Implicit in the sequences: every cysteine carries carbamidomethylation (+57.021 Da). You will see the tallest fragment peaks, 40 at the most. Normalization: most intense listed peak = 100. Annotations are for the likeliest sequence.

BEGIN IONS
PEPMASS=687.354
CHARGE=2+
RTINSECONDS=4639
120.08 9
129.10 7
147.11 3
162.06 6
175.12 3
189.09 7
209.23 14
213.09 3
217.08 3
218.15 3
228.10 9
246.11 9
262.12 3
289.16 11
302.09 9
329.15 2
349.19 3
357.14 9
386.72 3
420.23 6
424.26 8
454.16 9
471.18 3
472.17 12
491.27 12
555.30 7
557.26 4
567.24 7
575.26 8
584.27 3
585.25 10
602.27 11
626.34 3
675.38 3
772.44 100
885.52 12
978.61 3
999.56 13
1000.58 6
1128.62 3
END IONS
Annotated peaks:
147.11: y1 +K
218.15: y2 +A
349.19: y3 +M
420.23: y4 +A
491.27: y5 +A
675.38: y7 +AI
772.44: y8 +P
386.72: y8(2+)
885.52: y9 +L
999.56: y10 +N
1128.62: y11 +E
246.11: b3 +SGT
602.27: b6 +ENL
129.10: y1-H2O
228.10: b3-H2O
357.14: b4-H2O
471.18: b5-H2O
472.17: b5-NH3
584.27: b6-H2O
585.25: b6-NH3
424.26: PAIAA internal
555.30: PAIAAM internal
Suggested sequence: SGTENLPAIAAMAK, highly likely, 90%
Mods: none
Molecular formula: C58H100N16O20S
Theoretical neutral mass: 1372.7021 Da
Share of listed intensity explained: 70%
Backbone bonds with an ion: 10 of 13
Source protein: Aminotransferase V (BSQ49_04635, A0A3Q8CXD4)

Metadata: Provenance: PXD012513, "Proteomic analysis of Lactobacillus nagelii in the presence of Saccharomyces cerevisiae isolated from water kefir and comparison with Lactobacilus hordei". Proteolysis: trypsin. The peptide ions were fragmented by HCD; the mass spectrometer was Q Exactive HF.